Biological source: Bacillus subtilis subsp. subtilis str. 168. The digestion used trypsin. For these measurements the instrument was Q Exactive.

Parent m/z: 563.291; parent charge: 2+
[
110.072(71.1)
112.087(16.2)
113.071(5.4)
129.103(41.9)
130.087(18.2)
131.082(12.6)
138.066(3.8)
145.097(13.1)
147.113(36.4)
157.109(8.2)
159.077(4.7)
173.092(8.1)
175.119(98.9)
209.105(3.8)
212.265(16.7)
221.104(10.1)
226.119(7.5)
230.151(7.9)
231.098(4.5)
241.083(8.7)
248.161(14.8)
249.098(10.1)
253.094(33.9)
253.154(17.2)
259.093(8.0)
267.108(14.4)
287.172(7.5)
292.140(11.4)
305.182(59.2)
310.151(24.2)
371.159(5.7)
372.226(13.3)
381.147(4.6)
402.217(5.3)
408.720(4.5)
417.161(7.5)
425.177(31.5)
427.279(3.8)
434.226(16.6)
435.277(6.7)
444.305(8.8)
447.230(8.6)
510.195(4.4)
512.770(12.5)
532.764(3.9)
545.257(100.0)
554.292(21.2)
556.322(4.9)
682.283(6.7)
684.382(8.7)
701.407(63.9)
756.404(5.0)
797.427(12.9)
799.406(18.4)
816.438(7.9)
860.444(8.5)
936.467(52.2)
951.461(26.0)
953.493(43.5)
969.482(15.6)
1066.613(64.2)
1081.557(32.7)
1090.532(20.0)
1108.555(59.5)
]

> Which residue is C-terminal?
R (arginine).

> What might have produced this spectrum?
TAHDQELRR
Probability correct: 0.99

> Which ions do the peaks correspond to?
110.072 -> immonium H; 112.087 -> immonium R-NH3; 145.097 -> a2; 157.109 -> y1-H2O; 173.092 -> b2; 175.119 -> y1; 209.105 -> int(AH); 253.094 -> int(HD); 292.140 -> b3-H2O; 310.151 -> b3; 408.720 -> y6^2+; 425.177 -> b4; 427.279 -> y3-NH3; 444.305 -> y3; 510.195 -> int(HDQE); 512.770 -> y8^2+; 554.292 -> p-H2O^2+; 556.322 -> y4-NH3; 682.283 -> b6; 684.382 -> y5-NH3; 701.407 -> y5; 799.406 -> y6-NH3; 816.438 -> y6; 936.467 -> y7-NH3; 951.461 -> b8; 953.493 -> y7

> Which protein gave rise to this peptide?
Sucrose-6-phosphate hydrolase (sacA, P07819), residues 2 to 10.

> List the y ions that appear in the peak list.
y1, y3, y5, y6, y7 and y8.

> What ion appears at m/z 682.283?
mz=682.283; ion=b6; description=the first 6 residues (TAHDQE), charge 1+